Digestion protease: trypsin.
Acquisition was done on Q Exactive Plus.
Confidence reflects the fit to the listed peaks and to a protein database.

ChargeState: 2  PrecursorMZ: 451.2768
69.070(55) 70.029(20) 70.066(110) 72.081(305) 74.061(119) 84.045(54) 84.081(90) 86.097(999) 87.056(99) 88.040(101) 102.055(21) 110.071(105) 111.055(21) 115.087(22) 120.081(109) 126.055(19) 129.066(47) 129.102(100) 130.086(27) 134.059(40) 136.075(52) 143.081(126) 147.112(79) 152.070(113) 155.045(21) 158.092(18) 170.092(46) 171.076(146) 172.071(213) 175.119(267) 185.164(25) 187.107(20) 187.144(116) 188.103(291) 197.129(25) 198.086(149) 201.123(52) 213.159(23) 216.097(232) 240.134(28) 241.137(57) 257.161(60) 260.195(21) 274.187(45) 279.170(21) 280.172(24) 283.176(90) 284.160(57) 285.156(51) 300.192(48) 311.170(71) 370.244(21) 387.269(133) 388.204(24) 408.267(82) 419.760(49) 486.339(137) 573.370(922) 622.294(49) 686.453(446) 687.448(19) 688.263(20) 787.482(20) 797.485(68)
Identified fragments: 175.119: y1 +R, 274.187: y2 +V, 387.269: y3 +L, 486.339: y4 +V, 573.370: y5 +S, 686.453: y6 +I, 216.097: b2 +NT, 158.092: y1-NH3, 257.161: y2-NH3, 370.244: y3-NH3, 198.086: b2-H2O, 311.170: b3-H2O, 87.056: a1, 188.103: a2, 185.164: internal VL-CO, 187.107: internal SV, 201.123: internal IS, 213.159: internal VL, 300.192: internal ISV, 72.081: immonium V, 74.061: immonium T, 86.097: immonium L/I
Top hit: NTISVLVR
Certainty: very high
PTMs: none
Elemental formula: C39H72N12O12
Precursor mass error: -0.2 ppm
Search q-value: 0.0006
From protein: T-complex protein 1 subunit delta (PBANKA_1134100, A0A509ALA2)
Protein positions: 374-381
Protein's organism: Plasmodium berghei
Observed mass: 900.539 Da